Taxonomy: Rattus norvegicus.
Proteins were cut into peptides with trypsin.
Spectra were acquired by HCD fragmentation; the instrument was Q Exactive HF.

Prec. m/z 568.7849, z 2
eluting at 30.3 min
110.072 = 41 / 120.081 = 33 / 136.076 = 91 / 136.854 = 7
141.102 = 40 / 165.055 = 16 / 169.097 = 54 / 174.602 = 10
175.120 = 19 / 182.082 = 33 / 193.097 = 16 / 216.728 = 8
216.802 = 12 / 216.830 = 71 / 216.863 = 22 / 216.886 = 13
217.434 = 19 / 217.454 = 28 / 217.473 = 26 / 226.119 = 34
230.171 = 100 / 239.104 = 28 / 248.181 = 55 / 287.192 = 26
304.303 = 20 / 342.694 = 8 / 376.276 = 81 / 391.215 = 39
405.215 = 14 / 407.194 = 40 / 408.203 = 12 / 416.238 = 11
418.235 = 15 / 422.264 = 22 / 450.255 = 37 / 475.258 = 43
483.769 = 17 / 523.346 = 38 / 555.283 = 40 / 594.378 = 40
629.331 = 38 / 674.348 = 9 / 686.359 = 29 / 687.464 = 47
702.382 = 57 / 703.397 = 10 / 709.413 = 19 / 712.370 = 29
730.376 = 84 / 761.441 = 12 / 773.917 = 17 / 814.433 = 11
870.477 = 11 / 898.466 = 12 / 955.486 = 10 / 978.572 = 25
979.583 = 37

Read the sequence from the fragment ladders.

Precursor m/z 568.7849, charge 2+, neutral mass 1135.555 Da.

The y series goes from the C-terminus, and its starting value is water plus a proton (19.018):
y1 182.082: +163.064 = Y
y2 239.104: +57.022 = G
y4 407.194: +168.090 = a gap consistent with A + P
Whole peptide (MH+) minus the last y ion: 729.37 = a gap, not read here

From the N-terminus, the b series, with one proton (1.007) as its origin:
b1 287.192: +286.185 = G with the terminal +229.16
b2 418.235: +131.043 = M
b3 475.258: +57.023 = G
b5 629.331: +154.073 = a gap consistent with G + P
b6 730.376: +101.045 = T
b8 898.466: +168.090 = a gap consistent with A + P
b9 955.486: +57.020 = G
Going from the last b ion to the whole peptide (MH+ minus water): 163.07 = Y

Together the steps give (+229.16)-GMG[154.073 Da]T[168.090 Da]GY, with each open stretch written as its mass.

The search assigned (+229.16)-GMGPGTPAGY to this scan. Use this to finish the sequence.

154.073 = PG (calculated 154.074)
168.090 = PA (calculated 168.090)
Its calculated mass is 1135.553 Da, and the precursor gives 1135.555.

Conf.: 0.99
Fragment matches:
- 136.076: immonium Y
- 182.082: y1
- 226.119: int(PAG)
- 230.171: whole tag
- 239.104: y2
- 287.192: b1
- 407.194: y4
- 418.235: b2
- 475.258: b3
- 629.331: b5
- 702.382: a6
- 712.370: b6-H2O
- 730.376: b6
- 870.477: a8
- 898.466: b8
- 955.486: b9